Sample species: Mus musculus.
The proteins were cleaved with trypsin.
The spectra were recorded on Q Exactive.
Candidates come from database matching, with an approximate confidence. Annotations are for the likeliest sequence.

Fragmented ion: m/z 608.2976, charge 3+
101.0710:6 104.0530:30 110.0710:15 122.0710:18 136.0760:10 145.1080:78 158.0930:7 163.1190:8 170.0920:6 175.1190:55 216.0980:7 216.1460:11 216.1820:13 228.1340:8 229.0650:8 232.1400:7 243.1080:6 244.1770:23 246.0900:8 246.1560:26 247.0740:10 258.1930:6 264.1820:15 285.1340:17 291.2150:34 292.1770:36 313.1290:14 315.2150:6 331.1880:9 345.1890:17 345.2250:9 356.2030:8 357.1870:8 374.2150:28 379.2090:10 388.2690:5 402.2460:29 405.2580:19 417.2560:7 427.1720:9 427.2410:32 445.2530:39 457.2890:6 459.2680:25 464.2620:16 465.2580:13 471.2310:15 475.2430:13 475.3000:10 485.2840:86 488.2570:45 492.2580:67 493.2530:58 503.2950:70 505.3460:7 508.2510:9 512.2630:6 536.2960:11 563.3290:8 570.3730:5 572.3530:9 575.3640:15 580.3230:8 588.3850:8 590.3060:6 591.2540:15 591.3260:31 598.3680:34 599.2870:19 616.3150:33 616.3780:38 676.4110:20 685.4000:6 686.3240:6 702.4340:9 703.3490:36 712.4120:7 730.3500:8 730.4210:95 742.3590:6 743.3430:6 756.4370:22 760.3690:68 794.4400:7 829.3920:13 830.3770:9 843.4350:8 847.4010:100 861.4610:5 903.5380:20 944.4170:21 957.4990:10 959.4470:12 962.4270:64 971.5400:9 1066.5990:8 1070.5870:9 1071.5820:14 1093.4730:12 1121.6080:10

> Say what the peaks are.
101.07 is immonium Q, 104.05 is immonium M, 145.11 is cleaved tag, 158.09 is y1-17, 175.12 is y1, 216.10 is SQ internal, 216.18 is a1, 228.13 is LN internal, 243.11 is QN internal, 244.18 is b1, 246.09 is NM internal, 246.16 is y2, 247.07 is MD internal, 345.23 is b2, 356.20 is y3-18, 357.19 is y3-17, 374.22 is y3, 402.25 is b3, 471.23 is y4-17, 475.30 is a4, 485.28 is b4-18, 488.26 is y4, 503.30 is b4, 588.39 is a5, 598.37 is b5-18, 599.29 is y5-17, 616.32 is y5, 616.38 is b5, 686.32 is y6-17, 703.35 is y6, 712.41 is b6-18, 730.42 is b6, 742.36 is y7-18, 743.34 is y7-17, 760.37 is y7, 829.39 is y8-18, 830.38 is y8-17, 847.40 is y8, 861.46 is b7, 944.42 is y9-18, 962.43 is y9, 1093.47 is y10

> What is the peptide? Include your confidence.
[iTRAQ4plex]-VTGTLNMDSGSQNQAR
How sure: 0.99

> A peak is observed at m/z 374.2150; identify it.
m/z 374.2150 is y3: the last 3 residues (QAR), charge 1+.

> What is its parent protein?
SPATA31 subfamily H member 1 (Spata31h1, A0A1W2P6U8), residues 501 to 516.

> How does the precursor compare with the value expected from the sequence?
The m/z should be 608.2993 in theory, so the error is -2.8 ppm.

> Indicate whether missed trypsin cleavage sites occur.
Missed sites: 0.